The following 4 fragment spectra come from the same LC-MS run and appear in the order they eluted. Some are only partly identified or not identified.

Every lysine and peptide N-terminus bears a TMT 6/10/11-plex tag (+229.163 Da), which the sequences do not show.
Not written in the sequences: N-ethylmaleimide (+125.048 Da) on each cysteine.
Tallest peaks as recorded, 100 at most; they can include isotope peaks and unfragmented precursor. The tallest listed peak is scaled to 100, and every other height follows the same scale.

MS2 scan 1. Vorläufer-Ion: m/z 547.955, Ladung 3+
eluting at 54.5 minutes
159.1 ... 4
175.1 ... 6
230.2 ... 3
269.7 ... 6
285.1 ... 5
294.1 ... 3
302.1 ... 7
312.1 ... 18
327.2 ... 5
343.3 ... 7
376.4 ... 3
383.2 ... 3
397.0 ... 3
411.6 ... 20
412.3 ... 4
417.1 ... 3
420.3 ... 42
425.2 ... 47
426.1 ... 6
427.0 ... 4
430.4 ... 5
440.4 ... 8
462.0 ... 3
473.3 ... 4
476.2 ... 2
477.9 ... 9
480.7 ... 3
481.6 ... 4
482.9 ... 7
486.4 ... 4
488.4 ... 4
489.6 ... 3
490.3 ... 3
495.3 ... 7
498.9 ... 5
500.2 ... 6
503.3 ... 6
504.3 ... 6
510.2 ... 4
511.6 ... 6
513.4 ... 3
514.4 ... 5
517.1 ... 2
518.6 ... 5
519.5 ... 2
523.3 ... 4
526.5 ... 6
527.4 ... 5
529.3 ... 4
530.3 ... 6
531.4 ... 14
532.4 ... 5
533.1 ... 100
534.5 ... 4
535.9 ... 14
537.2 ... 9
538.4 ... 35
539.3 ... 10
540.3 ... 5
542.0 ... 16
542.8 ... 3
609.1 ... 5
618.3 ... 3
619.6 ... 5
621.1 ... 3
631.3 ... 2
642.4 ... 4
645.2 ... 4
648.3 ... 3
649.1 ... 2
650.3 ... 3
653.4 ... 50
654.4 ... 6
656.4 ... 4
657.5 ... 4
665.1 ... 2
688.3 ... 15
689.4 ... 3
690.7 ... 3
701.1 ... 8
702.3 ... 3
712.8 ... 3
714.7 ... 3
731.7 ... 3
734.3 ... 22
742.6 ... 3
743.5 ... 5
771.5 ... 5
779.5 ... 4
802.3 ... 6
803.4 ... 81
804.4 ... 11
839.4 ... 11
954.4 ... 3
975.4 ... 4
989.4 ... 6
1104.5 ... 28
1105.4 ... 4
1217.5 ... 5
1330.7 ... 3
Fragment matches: no assignments
Putative peptide: unassigned

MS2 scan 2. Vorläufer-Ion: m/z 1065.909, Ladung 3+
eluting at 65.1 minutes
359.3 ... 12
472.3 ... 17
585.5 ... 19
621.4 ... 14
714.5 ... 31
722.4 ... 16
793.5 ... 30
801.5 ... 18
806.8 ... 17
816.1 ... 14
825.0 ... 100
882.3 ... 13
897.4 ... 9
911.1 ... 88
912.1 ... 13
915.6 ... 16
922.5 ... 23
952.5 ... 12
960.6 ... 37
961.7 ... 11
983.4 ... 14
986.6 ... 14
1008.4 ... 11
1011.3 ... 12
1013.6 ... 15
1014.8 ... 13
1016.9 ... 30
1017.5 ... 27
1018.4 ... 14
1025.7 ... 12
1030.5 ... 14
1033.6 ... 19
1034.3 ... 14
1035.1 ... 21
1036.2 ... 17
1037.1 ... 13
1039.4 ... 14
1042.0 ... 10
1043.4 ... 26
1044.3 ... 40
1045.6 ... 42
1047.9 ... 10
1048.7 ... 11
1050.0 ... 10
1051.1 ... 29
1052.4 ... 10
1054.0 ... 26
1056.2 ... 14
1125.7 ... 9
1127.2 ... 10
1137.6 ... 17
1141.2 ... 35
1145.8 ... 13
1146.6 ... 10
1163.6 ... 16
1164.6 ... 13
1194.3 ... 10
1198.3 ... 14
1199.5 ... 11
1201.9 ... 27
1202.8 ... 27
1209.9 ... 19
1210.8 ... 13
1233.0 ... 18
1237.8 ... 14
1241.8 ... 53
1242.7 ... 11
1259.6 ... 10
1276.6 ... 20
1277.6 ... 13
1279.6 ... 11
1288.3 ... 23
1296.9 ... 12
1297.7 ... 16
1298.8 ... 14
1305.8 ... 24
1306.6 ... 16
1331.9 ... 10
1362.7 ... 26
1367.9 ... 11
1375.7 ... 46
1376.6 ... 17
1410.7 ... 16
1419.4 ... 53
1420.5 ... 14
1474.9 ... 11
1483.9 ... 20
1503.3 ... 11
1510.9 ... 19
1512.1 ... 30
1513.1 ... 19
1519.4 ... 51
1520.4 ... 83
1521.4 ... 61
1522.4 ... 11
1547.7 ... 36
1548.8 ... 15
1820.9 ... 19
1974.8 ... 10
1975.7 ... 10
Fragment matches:
621.4 → y4
722.4 → y5 +T
793.5 → y6 +A
922.5 → y7 +E
825.0 → y12 2+
1820.9 → y14 +GD
911.1 → y14 2+
960.6 → y15 2+ +V
1016.9 → y16 2+ +L
1141.2 → y18 2+ +FT
1198.3 → y19 2+ +N
1241.8 → y20 2+ +S
1362.7 → y22 2+ +LE
1419.4 → y23 2+ +L
359.3 → b1 +E
472.3 → b2 +L
585.5 → b3 +L
714.5 → b4 +E
801.5 → b5 +S
915.6 → b6 +N
1163.6 → b8 +FT
1276.6 → b9 +L
1375.7 → b10 +V
1547.7 → b12 +GD
1137.6 → b17 2+
1237.8 → b19 2+ +EA
1288.3 → b20 2+ +T
1331.9 → b21 2+ +S
897.4 → b6-H2O
1259.6 → b9-NH3
1164.6 → b8 iso1
1277.6 → b9 iso1
1376.6 → b10 iso1
1548.8 → b12 iso1
Putative peptide: ELLESNFTLVGDD(-18.01)GTNKEATSTGK
Probability correct: 50%
Other candidates: ELLESNFTLVGDDGT(-18.01)NKEATSTGK (35%)
These differ only in where the modification sits.
Species: Mus musculus

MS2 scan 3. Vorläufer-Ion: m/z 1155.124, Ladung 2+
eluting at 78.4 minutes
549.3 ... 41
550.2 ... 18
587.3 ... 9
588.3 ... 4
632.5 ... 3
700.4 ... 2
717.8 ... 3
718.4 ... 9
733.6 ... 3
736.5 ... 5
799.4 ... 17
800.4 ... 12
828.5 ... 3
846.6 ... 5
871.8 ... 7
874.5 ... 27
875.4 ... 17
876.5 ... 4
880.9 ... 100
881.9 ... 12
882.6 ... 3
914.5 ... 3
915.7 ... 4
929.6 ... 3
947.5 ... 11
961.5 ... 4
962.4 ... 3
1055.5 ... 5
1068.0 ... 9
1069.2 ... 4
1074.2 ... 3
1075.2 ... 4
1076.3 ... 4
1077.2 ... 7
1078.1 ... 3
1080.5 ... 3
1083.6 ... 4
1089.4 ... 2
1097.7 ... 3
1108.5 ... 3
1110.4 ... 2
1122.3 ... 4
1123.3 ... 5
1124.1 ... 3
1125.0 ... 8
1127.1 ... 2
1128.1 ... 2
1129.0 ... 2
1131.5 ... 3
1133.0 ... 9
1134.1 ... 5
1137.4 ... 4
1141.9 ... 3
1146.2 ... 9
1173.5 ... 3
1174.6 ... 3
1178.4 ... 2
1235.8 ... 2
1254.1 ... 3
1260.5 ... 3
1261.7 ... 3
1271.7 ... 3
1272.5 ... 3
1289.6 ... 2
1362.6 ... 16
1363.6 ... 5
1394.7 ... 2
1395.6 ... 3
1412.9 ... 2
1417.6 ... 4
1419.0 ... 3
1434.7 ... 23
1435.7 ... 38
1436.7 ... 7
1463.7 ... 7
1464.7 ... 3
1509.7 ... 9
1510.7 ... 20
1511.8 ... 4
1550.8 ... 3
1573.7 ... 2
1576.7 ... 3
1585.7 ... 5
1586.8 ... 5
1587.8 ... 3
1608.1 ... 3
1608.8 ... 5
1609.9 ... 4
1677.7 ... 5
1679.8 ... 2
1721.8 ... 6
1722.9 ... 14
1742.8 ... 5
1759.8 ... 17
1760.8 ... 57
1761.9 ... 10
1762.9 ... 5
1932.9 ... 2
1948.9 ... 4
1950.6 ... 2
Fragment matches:
587.3 → y5
700.4 → y6 +I
799.4 → y7 +V
914.5 → y8 +D
1271.7 → y9 +K
1434.7 → y10 +Y
1759.8 → y13 +PLD
880.9 → y13 2+
549.3 → b3 +FGD
874.5 → b6 +PLD
1394.7 → b8 +YK
1509.7 → b9 +D
1608.8 → b10 +V
1068.0 → b15 2+
550.2 → b3 iso1
588.3 → y5 iso1
875.4 → b6 iso1
1272.5 → y9 iso1
1609.9 → b10 iso1
Putative peptide: FGDPLDYKDVIPEADR picked at isotope +1
Probability correct: 99%
Order not fixed by the main ion series: F1-D3, P4-D6, P12-D15

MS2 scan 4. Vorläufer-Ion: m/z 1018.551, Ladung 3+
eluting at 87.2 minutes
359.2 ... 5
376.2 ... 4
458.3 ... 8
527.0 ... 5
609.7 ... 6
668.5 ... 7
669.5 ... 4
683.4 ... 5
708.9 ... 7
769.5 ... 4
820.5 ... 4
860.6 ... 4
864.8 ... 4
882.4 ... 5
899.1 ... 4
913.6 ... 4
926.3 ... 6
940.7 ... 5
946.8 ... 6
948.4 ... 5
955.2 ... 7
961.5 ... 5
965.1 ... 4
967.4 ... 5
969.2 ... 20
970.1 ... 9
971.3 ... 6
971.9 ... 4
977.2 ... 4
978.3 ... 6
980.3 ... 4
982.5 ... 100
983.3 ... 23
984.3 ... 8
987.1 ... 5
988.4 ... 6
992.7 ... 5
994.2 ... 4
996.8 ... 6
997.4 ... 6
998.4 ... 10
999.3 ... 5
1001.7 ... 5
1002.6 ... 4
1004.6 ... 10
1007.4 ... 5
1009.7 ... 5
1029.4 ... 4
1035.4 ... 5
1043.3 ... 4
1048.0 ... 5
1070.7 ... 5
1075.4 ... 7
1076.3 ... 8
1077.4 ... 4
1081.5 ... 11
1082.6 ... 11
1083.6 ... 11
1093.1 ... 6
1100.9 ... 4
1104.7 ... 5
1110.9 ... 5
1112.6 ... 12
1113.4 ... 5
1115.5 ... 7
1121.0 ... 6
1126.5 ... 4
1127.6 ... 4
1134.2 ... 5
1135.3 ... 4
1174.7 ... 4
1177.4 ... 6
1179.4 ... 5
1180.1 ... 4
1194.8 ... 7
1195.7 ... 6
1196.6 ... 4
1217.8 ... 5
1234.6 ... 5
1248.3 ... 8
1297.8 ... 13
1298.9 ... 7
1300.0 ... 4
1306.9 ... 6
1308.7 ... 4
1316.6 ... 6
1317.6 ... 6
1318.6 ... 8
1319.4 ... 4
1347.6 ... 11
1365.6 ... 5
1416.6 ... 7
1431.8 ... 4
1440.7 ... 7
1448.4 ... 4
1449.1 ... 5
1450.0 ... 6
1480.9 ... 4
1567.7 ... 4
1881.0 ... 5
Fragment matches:
882.4 → y8
1082.6 → y10 +VT
1308.7 → y12 +LI
1480.9 → y14 +DG
1567.7 → y15 +S
992.7 → y19 2+
1093.1 → y22 2+ +GSG
359.2 → b1 +E
458.3 → b2 +V
668.5 → b4 +PI
1070.7 → b9
1217.8 → b10 +F
1316.6 → b11 +V
1248.3 → b23 2+
1297.8 → b24 2+ +V
1347.6 → b25 2+ +V
669.5 → b4 iso1
Putative peptide: EVPISNGSGFVVASDGLIVTN(+0.98)AHVVADR
Probability correct: 85%
Species: Mus musculus
Order not fixed by the main ion series: P3-I4, S5-N6, G7-G9, V12-A13, D15-G16, V19-T20, N21-H23, A26-R28

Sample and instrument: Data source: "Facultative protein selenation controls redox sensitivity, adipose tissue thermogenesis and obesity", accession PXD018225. The sample material stems from Mus musculus. Enzyme used for proteolysis: trypsin. Fragment spectra were generated by CID and measured on LTQ Orbitrap Velos. Fragment tolerance: 0.5 m/z.